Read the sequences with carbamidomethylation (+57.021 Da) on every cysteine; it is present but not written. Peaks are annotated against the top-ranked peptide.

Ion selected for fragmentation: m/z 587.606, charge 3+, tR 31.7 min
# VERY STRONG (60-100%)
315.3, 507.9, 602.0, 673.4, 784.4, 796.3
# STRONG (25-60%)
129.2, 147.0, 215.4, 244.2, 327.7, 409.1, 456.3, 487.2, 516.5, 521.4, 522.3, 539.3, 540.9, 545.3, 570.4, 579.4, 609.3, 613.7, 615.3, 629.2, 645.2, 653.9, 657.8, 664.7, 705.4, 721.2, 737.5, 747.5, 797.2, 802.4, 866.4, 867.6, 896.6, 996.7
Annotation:
409.1: y_3
522.3: y_4
609.3: y_5
737.5: y_6
866.4: y_7
540.9: y_9++
521.4: b_5
796.3: b_7 or y_13++
867.6: y_7 isotope
Proposed sequence: LGHVNCDVEQSIM[+15.9949]SR 99%
Formula: C70H117N23O26S2 | Calculated mass: 1759.7982 Da | Cleavages seen: 7 of 14 | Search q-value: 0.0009 | Protein: Protein disulfide-isomerase 2-3 (PDIL2-3, O48773) | Precursor neutral mass: 1759.796 Da | Residues the ladder does not order: L1-N5, D7-V8, M13-R15

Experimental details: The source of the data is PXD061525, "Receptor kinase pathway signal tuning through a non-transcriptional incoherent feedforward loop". The sample originates from Arabidopsis thaliana. Sample details: treatment: CLE45 peptide; material: roots; dose: 20 nM; time: 3 h treatment; extract: anti-GFP immunoprecipitate, gel lane 15-250 kDa. Protein cleavage by trypsin. MS used: Orbitrap Fusion. Fragment m/z values are accurate only to about 0.5.